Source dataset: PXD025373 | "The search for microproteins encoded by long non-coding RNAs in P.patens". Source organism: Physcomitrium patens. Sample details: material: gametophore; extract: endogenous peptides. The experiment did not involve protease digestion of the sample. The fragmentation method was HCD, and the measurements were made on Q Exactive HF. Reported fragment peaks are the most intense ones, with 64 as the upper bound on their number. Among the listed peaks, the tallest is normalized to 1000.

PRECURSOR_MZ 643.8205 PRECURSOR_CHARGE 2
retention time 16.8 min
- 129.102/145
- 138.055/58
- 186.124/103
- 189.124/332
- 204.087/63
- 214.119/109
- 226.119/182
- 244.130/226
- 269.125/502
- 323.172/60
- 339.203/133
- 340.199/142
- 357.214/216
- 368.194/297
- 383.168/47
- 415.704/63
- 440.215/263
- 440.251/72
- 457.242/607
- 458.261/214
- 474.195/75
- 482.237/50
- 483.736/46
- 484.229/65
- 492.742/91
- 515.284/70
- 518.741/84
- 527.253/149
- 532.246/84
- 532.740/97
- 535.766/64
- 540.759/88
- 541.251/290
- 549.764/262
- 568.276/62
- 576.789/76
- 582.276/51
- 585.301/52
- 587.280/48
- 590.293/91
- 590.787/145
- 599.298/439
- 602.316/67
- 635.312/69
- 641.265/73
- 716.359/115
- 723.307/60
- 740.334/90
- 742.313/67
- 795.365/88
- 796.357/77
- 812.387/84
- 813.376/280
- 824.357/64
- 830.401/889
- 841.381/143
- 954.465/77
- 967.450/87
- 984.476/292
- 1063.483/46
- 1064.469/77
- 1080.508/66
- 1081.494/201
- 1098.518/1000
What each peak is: 186.12 internal NV-CO, 189.12 y2+, 214.12 internal NV, 226.12 b2-H2O+, 244.13 b2+, 269.13 internal NPG, 339.20 b3-H2O+, 357.21 b3+, 368.19 internal PGNV, 383.17 internal NNPG, 415.70 b8++, 440.22 y5-NH3+, 440.25 b4-H2O+, 457.24 y5+, 458.26 b4+, 483.74 b10-H2O++, 484.23 b10-NH3++, 492.74 b10++, 515.28 b5+, 540.76 b11-H2O++, 541.25 b11-NH3++, 549.76 b11++, 590.29 b12-H2O++, 590.79 b12-NH3++, 599.30 b12++, 602.32 b6+, 635.31 prec-NH3++, 716.36 b7+, 812.39 b8-H2O+, 813.38 b8-NH3+, 830.40 b8+, 967.45 b10-NH3+, 984.48 b10+, 1080.51 b11-H2O+, 1081.49 b11-NH3+, 1098.52 b11+
Rank 1: DKLTGSNNPGNVA
Posterior probability: 99%
PTMs: none
Molecular formula: C52H87N17O21
Precursor mass error: +0.2 ppm
Explained intensity: 78%
Backbone bonds with an ion: 10 of 12
From protein: Uncharacterized protein (LOC112272658, A0A2K1IX92)
Organism: Physcomitrium patens
Observed mass: 1285.626 Da
Order taken from the database: D1-K2, P9-G10